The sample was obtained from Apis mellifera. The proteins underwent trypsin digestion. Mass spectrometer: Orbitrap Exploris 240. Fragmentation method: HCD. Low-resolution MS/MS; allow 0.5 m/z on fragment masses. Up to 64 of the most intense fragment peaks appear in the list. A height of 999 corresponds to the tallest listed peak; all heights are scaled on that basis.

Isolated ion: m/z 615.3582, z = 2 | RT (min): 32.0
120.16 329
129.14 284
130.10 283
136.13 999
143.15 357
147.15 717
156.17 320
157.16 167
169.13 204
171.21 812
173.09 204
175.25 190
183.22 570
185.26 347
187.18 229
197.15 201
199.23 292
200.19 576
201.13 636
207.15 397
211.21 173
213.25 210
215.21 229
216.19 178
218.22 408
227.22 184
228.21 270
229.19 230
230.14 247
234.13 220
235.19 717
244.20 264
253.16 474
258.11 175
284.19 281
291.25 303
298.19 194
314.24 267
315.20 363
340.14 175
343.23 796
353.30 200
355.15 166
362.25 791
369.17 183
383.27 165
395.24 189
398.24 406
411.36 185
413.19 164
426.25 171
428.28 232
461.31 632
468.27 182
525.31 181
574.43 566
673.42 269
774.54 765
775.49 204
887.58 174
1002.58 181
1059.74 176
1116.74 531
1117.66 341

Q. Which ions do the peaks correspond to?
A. 147.15 y1 +K, 234.13 y2 +S, 291.25 y3 +G, 362.25 y4 +A, 461.31 y5 +V, 574.43 y6 +L, 673.42 y7 +V, 774.54 y8 +T, 887.58 y9 +I, 1002.58 y10 +D, 1059.74 y11 +G, 1116.74 y12 +G, 171.21 b2 +IG, 228.21 b3 +G, 343.23 b4 +D, 129.14 y1-H2O, 143.15 a2, 200.19 a3, 315.20 a4, 428.28 a5, 775.49 y8+i, 1117.66 y12+i

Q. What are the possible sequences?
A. IGGDITVLVAGSK (confidence 99%)

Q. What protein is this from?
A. Electron transfer flavoprotein subunit alpha (551710, A0A7M7RA70), residues 49 to 61.

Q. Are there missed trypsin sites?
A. No site was missed.

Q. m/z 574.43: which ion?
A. Ion y6 is the peak at m/z 574.43: the last 6 residues (LVAGSK), charge 1+.

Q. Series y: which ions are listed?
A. y1, y2, y3, y4, y5, y6, y7, y8, y9, y10, y11 and y12.